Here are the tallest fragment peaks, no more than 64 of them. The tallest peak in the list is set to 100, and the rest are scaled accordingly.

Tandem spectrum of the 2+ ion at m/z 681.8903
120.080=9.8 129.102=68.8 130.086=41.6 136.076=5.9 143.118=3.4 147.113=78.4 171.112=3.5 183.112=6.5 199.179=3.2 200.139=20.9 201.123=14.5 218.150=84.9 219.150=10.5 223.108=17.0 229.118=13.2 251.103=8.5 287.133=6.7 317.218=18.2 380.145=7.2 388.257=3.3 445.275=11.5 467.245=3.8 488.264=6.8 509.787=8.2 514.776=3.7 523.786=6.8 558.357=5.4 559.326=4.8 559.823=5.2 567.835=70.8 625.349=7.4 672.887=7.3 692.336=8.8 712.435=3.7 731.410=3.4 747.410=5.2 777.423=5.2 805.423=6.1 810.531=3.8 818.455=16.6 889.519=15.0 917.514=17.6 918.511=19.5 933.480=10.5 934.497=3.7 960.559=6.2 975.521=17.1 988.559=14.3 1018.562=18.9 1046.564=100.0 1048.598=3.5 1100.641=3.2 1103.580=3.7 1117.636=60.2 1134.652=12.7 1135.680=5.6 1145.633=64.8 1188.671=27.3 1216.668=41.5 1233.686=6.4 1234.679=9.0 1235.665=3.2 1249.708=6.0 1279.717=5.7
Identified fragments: 147.113 (y1); 218.150 (y2); 317.218 (y3); 388.257 (y4); 445.275 (y5); 558.357 (y6); 1134.652 (y11); 567.835 (y11 2+); 625.349 (y12 2+); 229.118 (b2); 692.336 (b6); 805.423 (b7); 918.511 (b8); 975.521 (b9); 488.264 (b9 2+); 1046.564 (b10); 523.786 (b10 2+); 1145.633 (b11); 1216.668 (b12); 129.102 (y1-H2O); 130.086 (y1-NH3); 200.139 (y2-H2O); 1117.636 (y11-NH3); 559.326 (y11-NH3 2+); 514.776 (b10-H2O 2+); 201.123 (a2); 777.423 (a7); 1018.562 (a10); 1188.671 (a12); 672.887 (prec-H2O 2+); 143.118 (internal-LG-CO); 171.112 (internal-LG); 136.076 (immonium Y); 559.823 (y11-NH3 2+ iso1)
Match: LDSGYRILGAVAK
How sure: 99%
Molecular formula: C61H103N17O18
Error: -0.5 ppm
Intensity explained: 79%
Bonds covered: 9 of 12
Precursor neutral mass: 1361.766 Da
Specificity: one end was not made by the enzyme
Residues the ladder does not order: S3-R6

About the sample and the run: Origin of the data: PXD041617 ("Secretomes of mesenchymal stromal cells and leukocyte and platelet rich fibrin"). Species sampled: Homo sapiens. Protease used: trypsin. Mass spectrometer LTQ Orbitrap Elite, fragmentation HCD.